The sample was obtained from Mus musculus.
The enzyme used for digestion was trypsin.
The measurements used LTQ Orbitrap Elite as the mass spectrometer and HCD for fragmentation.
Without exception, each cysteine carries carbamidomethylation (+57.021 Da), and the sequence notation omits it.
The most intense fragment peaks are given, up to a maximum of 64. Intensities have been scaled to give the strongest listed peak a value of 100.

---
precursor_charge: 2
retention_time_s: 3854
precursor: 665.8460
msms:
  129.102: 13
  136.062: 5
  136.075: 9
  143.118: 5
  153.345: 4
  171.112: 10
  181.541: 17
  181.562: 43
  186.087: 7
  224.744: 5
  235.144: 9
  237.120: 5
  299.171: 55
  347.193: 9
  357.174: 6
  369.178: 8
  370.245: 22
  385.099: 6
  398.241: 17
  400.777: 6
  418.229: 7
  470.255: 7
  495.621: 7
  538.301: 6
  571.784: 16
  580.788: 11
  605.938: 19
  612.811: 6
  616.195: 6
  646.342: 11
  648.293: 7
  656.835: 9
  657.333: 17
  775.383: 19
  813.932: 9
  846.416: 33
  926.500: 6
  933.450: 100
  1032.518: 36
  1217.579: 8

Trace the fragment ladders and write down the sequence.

Precursor: m/z 665.8460; charge: 2+; neutral mass: 1329.677 Da.

y ions in order from the C-terminus, measured from water plus a proton (19.018):
y? 347.193: +328.175 = an unread stretch
y? 418.229: +71.036 = A
y? 646.342: +228.113 = a gap consistent with D + L/I, or E + V, or M + P
y? 775.383: +129.041 = E
y? 846.416: +71.033 = A
y? 933.450: +87.034 = S
y? 1032.518: +99.068 = V
y? 1217.579: +185.061 = a gap consistent with A + N, or G + Q
From the last y ion to the intact peptide (MH+): 113.11 = L/I

b ions, from the N-terminus, starting at a proton (1.007):
b2 171.112: +170.105 = a gap consistent with A + V, or G + L/I
b3 299.171: +128.059 = Q
b4 398.241: +99.070 = V

Between the cleavages of b 171.112 and y 1217.579, by the precursor mass: 57.00 = G

These singly charged ions give only part of the sequence: LGQVSAE<gap 228.113>A<gap 328.175>. L stands for leucine or isoleucine, which have the same mass.

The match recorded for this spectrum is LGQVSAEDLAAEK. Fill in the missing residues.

DL weighs 228.111, for the gap of 228.113.
AEK weighs 328.175, for the gap of 328.175.
The whole peptide comes to 1329.678 Da, against 1329.677 measured.

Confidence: 0.99
Marked peaks:
129.102	y(1)-H2O
143.118	a(2)
171.112	b(2)
186.087	internal GQ
299.171	b(3)
347.193	y(3)
370.245	a(4)
398.241	b(4)
418.229	y(4)
538.301	b(6)-H2O
571.784	y(11)-H2O++
580.788	y(11)++
646.342	y(6)
656.835	precursor-H2O++
657.333	precursor-NH3++
775.383	y(7)
846.416	y(8)
933.450	y(9)
1032.518	y(10)
1217.579	y(12)